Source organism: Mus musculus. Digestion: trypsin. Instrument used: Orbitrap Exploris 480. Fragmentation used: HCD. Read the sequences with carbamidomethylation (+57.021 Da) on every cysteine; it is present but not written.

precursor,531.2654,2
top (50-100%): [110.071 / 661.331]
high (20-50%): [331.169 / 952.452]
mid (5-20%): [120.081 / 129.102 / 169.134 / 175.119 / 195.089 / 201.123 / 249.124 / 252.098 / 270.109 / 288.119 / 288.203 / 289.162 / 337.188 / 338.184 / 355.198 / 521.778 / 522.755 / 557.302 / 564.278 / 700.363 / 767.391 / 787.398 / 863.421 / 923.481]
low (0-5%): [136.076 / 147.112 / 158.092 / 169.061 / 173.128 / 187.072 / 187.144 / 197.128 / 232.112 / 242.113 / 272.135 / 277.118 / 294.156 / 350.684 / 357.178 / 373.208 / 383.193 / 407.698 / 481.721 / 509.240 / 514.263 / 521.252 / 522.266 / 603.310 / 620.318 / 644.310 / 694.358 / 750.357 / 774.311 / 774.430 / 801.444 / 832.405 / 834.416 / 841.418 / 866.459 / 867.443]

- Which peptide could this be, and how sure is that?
  EGTIPPEYR
Confidence in the match: very high, 99%

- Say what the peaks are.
  Y immonium = 136.076 | y1-NH3+ = 158.092 | b2-H2O+ = 169.061 | y1+ = 175.119 | b2+ = 187.072 | b3-H2O+ = 270.109 | b3+ = 288.119 | y5++ = 331.169 | y2+ = 338.184 | b4-H2O+ = 383.193 | precursor-H2O++ = 522.266 | precursor-NH3++ = 522.755 | y4+ = 564.278 | y5-NH3+ = 644.310 | y5+ = 661.331

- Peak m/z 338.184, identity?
  At m/z 338.184: y2+, corresponding to the last 2 residues (YR), charge 1+.